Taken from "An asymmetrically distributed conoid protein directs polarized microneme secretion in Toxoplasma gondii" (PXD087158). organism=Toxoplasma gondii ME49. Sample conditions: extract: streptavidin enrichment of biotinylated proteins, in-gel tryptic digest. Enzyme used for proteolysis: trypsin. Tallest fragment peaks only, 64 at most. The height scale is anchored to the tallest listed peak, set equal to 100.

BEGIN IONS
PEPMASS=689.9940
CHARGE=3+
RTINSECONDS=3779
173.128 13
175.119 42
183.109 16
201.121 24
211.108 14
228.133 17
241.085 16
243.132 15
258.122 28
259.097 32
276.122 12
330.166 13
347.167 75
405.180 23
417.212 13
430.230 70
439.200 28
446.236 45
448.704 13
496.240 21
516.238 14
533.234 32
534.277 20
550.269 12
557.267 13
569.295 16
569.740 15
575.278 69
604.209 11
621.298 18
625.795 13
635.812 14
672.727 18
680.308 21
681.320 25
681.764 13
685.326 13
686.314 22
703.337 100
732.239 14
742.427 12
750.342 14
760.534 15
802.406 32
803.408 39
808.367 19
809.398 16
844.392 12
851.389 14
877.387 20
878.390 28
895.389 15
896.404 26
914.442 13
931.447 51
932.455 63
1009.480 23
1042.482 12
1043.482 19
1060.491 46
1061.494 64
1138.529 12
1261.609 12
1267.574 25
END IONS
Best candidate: TGVM(+15.99)GAFQSLEEVQEVGDR - almost certain, 99%
Modifications: oxidation on M4 | Elemental formula: C86H138N24O33S | Precursor mass error: +1.1 ppm | Matched intensity: 43% | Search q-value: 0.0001 | Protein: Acetyl-CoA carboxylase ACC1 (ACC1, S8FE00) | Measured neutral mass: 2066.960 Da | Order taken from the database: T1-M4, G5-A6, G17-D18
What each peak is: 703.34 = y6; 347.17 = y3; 575.28 = y5; 931.45 = y8; 1060.49 = y9; 446.24 = y4; 175.12 = y1; 802.41 = y7; 533.23 = b6; 405.18 = b4; 686.31 = y6-NH3; 680.31 = b7; 877.39 = b9-H2O; 808.37 = b8; 228.13 = int. VQ; 895.39 = b9; 243.13 = int. LE; 330.17 = int. SLE; 685.33 = y6-H2O; 557.27 = y5-H2O; 1042.48 = y9-H2O